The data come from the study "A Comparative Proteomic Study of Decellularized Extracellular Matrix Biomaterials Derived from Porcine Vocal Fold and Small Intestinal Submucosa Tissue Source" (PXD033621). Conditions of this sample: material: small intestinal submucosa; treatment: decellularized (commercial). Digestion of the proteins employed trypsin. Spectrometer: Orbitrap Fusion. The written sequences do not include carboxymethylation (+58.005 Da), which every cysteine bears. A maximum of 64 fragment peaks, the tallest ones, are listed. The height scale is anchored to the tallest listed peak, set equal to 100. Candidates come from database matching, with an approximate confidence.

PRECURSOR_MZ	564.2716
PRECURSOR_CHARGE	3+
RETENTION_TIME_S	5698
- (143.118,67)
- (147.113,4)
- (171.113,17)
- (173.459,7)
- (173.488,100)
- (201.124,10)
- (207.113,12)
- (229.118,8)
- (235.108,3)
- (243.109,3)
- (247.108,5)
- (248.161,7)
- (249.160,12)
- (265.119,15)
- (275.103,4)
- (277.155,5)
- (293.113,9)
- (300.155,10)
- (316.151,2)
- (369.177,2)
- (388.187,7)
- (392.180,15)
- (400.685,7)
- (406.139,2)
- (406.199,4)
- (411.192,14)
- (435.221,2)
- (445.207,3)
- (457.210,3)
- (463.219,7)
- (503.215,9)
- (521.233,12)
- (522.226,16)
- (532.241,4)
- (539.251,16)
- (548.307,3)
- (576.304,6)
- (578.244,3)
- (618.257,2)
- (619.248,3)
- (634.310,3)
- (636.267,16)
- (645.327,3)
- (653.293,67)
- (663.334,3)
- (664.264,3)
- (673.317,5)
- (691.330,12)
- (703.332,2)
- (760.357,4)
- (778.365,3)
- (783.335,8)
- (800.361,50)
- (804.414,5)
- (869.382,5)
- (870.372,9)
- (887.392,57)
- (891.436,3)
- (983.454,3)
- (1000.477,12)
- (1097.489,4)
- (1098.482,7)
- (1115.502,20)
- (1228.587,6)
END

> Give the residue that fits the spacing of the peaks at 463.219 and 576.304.
The gap comes to 113.085. The residue that fits is leucine or isoleucine (L/I), residue mass 113.084.

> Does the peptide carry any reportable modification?
Yes, this peptide carries dioxidation on M12.

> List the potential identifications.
{"GLEYLDLSFNQM[+31.9898]TK": "90%"}

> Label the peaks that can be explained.
y5 653.293, a2 143.118, y7 887.392, y6 800.361, y9 1115.502, b2 171.113, y4 539.251, y5-NH3 636.267, y4-NH3 522.226, int. YLD 392.180, int. EY-CO 265.119, y3 411.192, y8 1000.477, y4-H2O 521.233, int. SF-CO 207.113, b6 691.330, int. YL-CO 249.160, int. LS 201.124, b3 300.155, int. EY 293.113, y7-NH3 870.372, y6-NH3 783.335, int. LD 229.118, y9-NH3 1098.482, y2 248.161, int. LEY-H2O 388.187, b4 463.219, y6^2 400.685, y10 1228.587, b5 576.304, y7-H2O 869.382, b6-H2O 673.317, int. YL 277.155, b7 804.414, int. EY-H2O 275.103, y9-H2O 1097.489, int. LEY 406.199, y1 147.113, a6 663.334, int. NQ 243.109, a5 548.307, int. SF 235.108, y8-NH3 983.454, b4-H2O 445.207, int. DLS 316.151, int. NQM[+31.9898] 406.139, a4 435.221

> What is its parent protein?
Lumican (LUM, A0A8D1H059), residues 197 to 210 (shared; other genes: 2).

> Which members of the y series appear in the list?
y1, y2, y3, y4, y5, y6, y7, y8, y9 and y10.

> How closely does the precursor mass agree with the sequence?
Using the theoretical m/z of 564.2713, one obtains an error of +0.6 ppm.

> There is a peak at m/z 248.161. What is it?
The m/z 248.161 peak is y2, meaning the last 2 residues (TK), charge 1+.